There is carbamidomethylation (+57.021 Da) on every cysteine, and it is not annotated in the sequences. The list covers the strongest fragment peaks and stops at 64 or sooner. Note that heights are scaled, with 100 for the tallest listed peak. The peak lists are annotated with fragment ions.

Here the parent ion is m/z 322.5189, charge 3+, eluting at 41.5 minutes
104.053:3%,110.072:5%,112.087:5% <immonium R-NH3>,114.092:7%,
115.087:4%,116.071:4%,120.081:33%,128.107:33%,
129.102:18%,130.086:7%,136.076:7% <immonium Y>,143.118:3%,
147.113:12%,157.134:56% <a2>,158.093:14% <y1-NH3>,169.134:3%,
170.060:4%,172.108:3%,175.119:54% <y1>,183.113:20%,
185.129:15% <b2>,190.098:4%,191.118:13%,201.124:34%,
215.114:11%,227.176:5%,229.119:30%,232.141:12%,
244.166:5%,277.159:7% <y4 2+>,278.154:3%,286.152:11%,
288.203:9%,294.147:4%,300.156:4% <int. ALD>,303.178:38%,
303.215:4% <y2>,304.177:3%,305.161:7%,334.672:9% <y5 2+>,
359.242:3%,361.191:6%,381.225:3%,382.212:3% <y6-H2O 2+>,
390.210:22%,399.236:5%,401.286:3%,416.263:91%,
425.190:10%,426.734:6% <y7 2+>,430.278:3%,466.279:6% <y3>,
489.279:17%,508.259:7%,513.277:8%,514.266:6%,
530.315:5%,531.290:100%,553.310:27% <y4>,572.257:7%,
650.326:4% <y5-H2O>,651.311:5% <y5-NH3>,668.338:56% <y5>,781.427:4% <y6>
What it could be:
1. LALDSYKR (confidence 0.99)
Mods: none
Elemental formula: C43H72N12O13
Backbone bonds with an ion: 7 of 7
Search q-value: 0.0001
Neutral mass: 964.535 Da
Order not fixed by the main ion series: none

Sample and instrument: Sample from Bombyx mori. Recorded for this sample: material: whole animal; time: pupa, day 3 post-pupation; stage: pupa. The peptides come from proteins digested with trypsin. Mass spectrometer Orbitrap Exploris 480, fragmentation HCD.